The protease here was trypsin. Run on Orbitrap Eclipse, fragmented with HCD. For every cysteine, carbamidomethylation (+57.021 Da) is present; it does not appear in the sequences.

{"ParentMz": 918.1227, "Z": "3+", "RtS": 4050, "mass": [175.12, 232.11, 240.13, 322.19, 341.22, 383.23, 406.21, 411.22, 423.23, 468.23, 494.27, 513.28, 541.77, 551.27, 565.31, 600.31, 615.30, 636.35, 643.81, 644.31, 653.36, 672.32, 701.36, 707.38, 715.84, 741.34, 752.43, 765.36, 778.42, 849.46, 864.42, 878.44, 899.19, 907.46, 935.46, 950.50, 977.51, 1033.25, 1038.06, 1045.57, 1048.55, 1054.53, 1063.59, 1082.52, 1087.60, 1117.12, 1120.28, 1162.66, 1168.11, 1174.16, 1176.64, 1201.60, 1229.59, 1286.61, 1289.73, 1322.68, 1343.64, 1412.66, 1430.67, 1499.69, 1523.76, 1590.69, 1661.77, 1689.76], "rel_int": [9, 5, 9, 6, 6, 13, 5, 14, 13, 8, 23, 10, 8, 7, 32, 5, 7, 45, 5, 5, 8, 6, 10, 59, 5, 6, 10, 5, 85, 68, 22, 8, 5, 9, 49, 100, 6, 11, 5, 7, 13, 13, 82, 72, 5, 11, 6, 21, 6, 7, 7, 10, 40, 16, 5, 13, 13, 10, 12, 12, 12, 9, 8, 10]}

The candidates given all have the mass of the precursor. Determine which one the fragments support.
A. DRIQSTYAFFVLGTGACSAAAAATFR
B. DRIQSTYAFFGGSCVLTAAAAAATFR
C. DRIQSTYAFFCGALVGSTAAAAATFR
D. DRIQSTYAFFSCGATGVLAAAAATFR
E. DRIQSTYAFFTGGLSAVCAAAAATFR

B: DRIQSTYAFFGGSCVLTAAAAAATFR.

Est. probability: 99%
Fragment matches: [(175.12, "y1"), (322.19, "y2"), (406.21, "y3-NH3"), (423.23, "y3"), (468.23, "b8++"), (494.27, "y4"), (513.28, "b4"), (541.77, "b9++"), (565.31, "y5"), (600.31, "b5"), (615.30, "b10++"), (636.35, "y6"), (643.81, "b11++"), (644.31, "b11++ isotope"), (672.32, "b12++"), (701.36, "b6"), (707.38, "y7"), (715.84, "b13++"), (778.42, "y8"), (849.46, "y9"), (864.42, "b7"), (907.46, "a8"), (935.46, "b8"), (950.50, "y10"), (1045.57, "y11-H2O"), (1054.53, "a9"), (1063.59, "y11"), (1082.52, "b9"), (1162.66, "y12"), (1201.60, "a10"), (1229.59, "b10"), (1286.61, "b11"), (1322.68, "y13"), (1343.64, "b12"), (1412.66, "b13-H2O"), (1430.67, "b13"), (1523.76, "y16"), (1590.69, "b14"), (1661.77, "a15"), (1689.76, "b15")]